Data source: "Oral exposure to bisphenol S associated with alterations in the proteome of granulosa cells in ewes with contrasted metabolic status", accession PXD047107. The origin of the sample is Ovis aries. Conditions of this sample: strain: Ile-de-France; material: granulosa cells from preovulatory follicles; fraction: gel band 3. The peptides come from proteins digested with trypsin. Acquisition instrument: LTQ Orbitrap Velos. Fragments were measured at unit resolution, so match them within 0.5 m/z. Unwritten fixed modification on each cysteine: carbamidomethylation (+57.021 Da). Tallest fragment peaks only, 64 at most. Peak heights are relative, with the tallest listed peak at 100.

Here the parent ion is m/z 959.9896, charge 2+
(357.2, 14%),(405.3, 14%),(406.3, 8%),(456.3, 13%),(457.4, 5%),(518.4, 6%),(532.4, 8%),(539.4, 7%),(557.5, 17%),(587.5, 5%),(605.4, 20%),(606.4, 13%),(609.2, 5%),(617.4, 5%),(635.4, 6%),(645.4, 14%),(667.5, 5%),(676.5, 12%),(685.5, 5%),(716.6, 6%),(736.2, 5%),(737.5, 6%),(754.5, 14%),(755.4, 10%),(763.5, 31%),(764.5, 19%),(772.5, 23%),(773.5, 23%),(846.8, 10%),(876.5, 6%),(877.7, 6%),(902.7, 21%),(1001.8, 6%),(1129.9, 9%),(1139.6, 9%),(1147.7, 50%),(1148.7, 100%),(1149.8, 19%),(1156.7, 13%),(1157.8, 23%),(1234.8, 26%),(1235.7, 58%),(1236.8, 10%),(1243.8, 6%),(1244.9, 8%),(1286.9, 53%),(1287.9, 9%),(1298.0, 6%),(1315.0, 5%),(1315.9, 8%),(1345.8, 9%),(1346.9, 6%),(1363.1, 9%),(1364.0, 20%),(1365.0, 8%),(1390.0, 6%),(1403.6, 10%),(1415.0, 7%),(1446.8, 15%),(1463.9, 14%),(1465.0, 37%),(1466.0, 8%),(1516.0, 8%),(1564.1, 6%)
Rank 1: DIQVTQSPSSLSASLTER
Posterior probability: 0.99
Mods: none
Chemical formula: C79H135N23O32
Matched intensity: 40%
Bond coverage: 12 of 17
Measured neutral mass: 1917.965 Da
Termini: one end was not made by the enzyme
Order not shown by the fragments: I2-Q3, P8-S10, T16-R18
Peak assignments:
m/z 1147.7: y11+
m/z 763.5: y7+
m/z 1234.8: y12+
m/z 772.5: b7+
m/z 902.7: y17++
m/z 605.4: y5+
m/z 764.5: y7+ M+1
m/z 557.5: b5+
m/z 1446.8: y14-NH3+
m/z 357.2: b3+
m/z 405.3: y3+
m/z 1463.9: y14+
m/z 754.5: b7-H2O+
m/z 456.3: b4+
m/z 1156.7: b11+
m/z 676.5: y6+
m/z 1345.8: y13-NH3+
m/z 539.4: b5-H2O+
m/z 1346.9: y13-NH3+ M+1
m/z 518.4: y4+
m/z 1243.8: b12+
m/z 876.5: y8+
m/z 457.4: b4+ M+1
m/z 685.5: b6+
m/z 587.5: y5-H2O+
m/z 667.5: b6-H2O+